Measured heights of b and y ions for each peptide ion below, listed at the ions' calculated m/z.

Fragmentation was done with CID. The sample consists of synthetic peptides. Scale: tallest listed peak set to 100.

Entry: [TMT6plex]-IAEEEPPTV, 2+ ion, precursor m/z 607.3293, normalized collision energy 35
316.187	3	y3
343.254	1	b1
413.239	84	y4
414.291	17	b2
542.282	3	y5
543.334	4	b3
672.377	4	b4
800.367	4	y7
801.419	100	b5
871.404	1	y8
898.472	5	b6

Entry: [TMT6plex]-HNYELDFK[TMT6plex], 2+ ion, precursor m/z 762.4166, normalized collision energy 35
367.229	10	b1
376.276	8	y1
481.272	8	b2
522.284	6	y6^2
523.344	100	y2
579.306	1	y7^2
638.371	9	y3
644.335	8	b3
751.455	10	y4
773.378	11	b4
880.498	10	y5
886.462	6	b5
1001.489	88	b6
1043.561	13	y6
1148.557	5	b7
1157.604	22	y7

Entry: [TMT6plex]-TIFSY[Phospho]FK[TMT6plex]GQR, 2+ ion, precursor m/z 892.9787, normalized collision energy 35
303.178	16	y2
331.218	49	b1
360.199	22	y3
444.302	70	b2
591.370	52	b3
597.797	4	y7^2
671.331	18	y8^2
678.402	26	b4
713.383	11	b7^2
717.457	23	y4
727.873	29	y9^2
741.894	4	b8^2
805.923	67	b9^2
864.525	44	y5
921.432	4	b5
1068.500	16	b6
1107.555	21	y6
1194.587	53	y7
1341.655	100	y8
1425.758	22	b7
1454.740	40	y9
1482.780	12	b8
1610.838	33	b9

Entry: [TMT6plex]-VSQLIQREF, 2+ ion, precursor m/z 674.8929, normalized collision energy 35
329.239	28	b1
416.271	13	b2
451.230	9	y3
510.777	4	y8^2
527.832	81	b7^2
544.329	40	b3
579.289	19	y4
592.353	100	b8^2
657.413	68	b4
692.373	17	y5
770.497	75	b5
805.457	17	y6
898.556	36	b6
933.515	13	y7
1020.547	89	y8

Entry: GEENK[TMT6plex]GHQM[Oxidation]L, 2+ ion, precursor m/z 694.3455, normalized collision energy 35
279.137	3	y2
407.196	6	y3
430.157	1	b4
479.771	18	y6^2
491.251	10	b7^2
536.792	26	y7^2
544.255	19	y4
555.281	100	b8^2
601.276	48	y5
628.798	64	b9^2
787.415	19	b5
844.436	14	b6
958.534	3	y6
981.495	57	b7
1109.554	12	b8
1201.620	1	y8

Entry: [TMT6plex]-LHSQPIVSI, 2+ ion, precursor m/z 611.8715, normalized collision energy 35
219.134	2	y2
318.202	4	y3
343.254	1	b1
348.206	10	b4^2
396.732	11	b5^2
453.274	94	b6^2
480.313	7	b2
502.808	100	b7^2
528.339	31	y5
546.324	27	b8^2
567.345	4	b3
695.404	52	b4
905.541	13	b6
1004.609	4	b7

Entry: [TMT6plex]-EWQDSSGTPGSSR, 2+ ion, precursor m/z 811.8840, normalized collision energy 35
331.167	8	y7^2
359.213	15	b1
503.257	20	y5
545.292	10	b2
604.305	3	y6
661.326	6	y7
673.351	12	b3
748.358	7	y8
788.378	100	b4
835.390	93	y9
875.410	7	b5
950.417	14	y10
962.442	5	b6
1019.463	8	b7
1078.476	9	y11
1120.511	28	b8
1264.555	22	y12
1274.585	2	b10
1361.617	2	b11
1448.649	4	b12

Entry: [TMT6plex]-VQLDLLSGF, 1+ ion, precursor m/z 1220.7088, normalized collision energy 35
457.297	12	b2
570.381	10	b3
685.408	94	b4
798.492	70	b5
892.477	2	y8
911.576	100	b6
998.608	52	b7
1055.630	28	b8

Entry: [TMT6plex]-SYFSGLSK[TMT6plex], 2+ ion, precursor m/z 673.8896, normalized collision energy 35
317.202	41	b1
376.276	70	y1
434.260	8	y6^2
463.308	70	y2
480.266	59	b2
515.792	5	y7^2
576.392	22	y3
627.334	81	b3
633.413	76	y4
714.366	46	b4
720.445	100	y5
771.387	32	b5
867.514	84	y6
884.472	46	b6
971.504	35	b7
1030.577	57	y7

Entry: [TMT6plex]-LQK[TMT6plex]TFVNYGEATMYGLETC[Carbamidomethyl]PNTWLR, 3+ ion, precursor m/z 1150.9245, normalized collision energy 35
343.254	6	b1
414.789	1	b3^2
465.313	4	b4^2
471.313	2	b2
473.732	18	y7^2
474.282	5	y3
538.847	3	b5^2
575.330	4	y4
588.381	11	b6^2
645.319	28	y10^2
673.830	8	y11^2
689.373	2	y5
726.934	18	b8^2
755.445	16	b9^2
786.426	52	y6
819.966	79	b10^2
820.882	32	y13^2
828.571	3	b3
855.485	26	b11^2
871.405	4	y14^2
906.009	48	b12^2
906.924	77	y15^2
929.618	10	b4
946.456	38	y7
971.445	64	y16^2
999.956	6	y17^2
1047.504	45	y8
1053.061	100	b14^2
1076.687	11	b5
1081.488	3	y18^2
1081.571	62	b15^2
1138.114	13	b16^2
1138.509	29	y19^2
1175.755	13	b6
1176.547	54	y9
1202.635	65	b17^2
1253.159	18	b18^2
1289.798	20	b7
1312.101	10	y22^2
1346.652	53	y11
1381.700	5	b20^2
1452.861	4	b8
1489.246	6	b22^2
1490.730	19	y23^2
1509.883	37	b9
1554.760	4	y24^2
1640.756	28	y13
1709.963	3	b11
1741.804	6	y14
1811.010	2	b12
1812.841	12	y15
1941.883	4	y16
1998.905	2	y17

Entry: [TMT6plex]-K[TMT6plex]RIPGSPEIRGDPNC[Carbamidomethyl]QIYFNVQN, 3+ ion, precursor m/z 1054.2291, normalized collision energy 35
549.363	1	b6^2
587.428	2	b1
662.411	8	b8^2
718.953	1	b9^2
743.529	1	b2
784.362	2	y6
797.004	6	b10^2
825.514	6	b11^2
856.613	2	b3
862.894	2	y14^2
883.028	100	b12^2
919.436	2	y15^2
931.554	1	b13^2
988.576	5	b14^2
1010.688	36	b5
1032.484	3	y17^2
1132.620	5	b16^2
1189.162	10	b17^2
1270.694	9	b18^2
1323.815	4	b8
1344.228	4	b19^2
1396.631	11	y11
1401.250	10	b20^2
1436.899	8	b9
1450.784	8	b21^2
1765.048	1	b12
1837.865	1	y15

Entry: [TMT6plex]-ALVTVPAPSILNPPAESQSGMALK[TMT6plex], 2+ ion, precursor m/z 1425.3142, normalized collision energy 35
414.291	4	b2
489.360	4	y2
513.360	18	b3
560.397	4	y3
614.407	38	b4
691.437	2	y4
713.476	70	b5
722.887	2	y12^2
748.459	4	y5
779.908	2	y13^2
810.529	1	b6
835.491	7	y6
881.566	25	b7
963.549	4	y7
978.619	2	b8
985.035	2	y17^2
1050.582	15	y8
1065.651	3	b9
1069.080	15	y19^2
1118.614	4	y20^2
1178.735	13	b10
1179.624	11	y9
1250.661	4	y10
1291.819	11	b11
1347.714	19	y11
1405.862	27	b12
1444.767	100	y12
1558.810	19	y13
1671.004	2	b15
1671.894	19	y14
1784.978	2	y15
1800.047	2	b16
1872.010	2	y16
1969.063	24	y17

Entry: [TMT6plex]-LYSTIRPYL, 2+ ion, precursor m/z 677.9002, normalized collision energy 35
295.165	4	y2
343.254	27	b1
392.218	15	y3
482.295	100	b6^2
506.318	21	b2
530.821	13	b7^2
548.319	18	y4
593.350	10	b3
612.353	100	b8^2
661.403	6	y5
694.397	23	b4
762.451	7	y6
807.481	21	b5
849.483	26	y7
963.582	12	b6
1012.546	59	y8
1223.699	1	b8

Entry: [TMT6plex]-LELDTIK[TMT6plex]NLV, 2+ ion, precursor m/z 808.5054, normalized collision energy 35
231.170	1	y2
343.254	16	b1
472.297	33	b2
572.861	5	y8^2
585.381	13	b3
636.402	49	b7^2
637.382	24	y9^2
700.408	100	b4
702.471	44	y4
801.456	37	b5
815.555	5	y5
914.540	11	b6
916.603	56	y6
1031.630	15	y7
1144.714	12	y8
1273.756	9	y9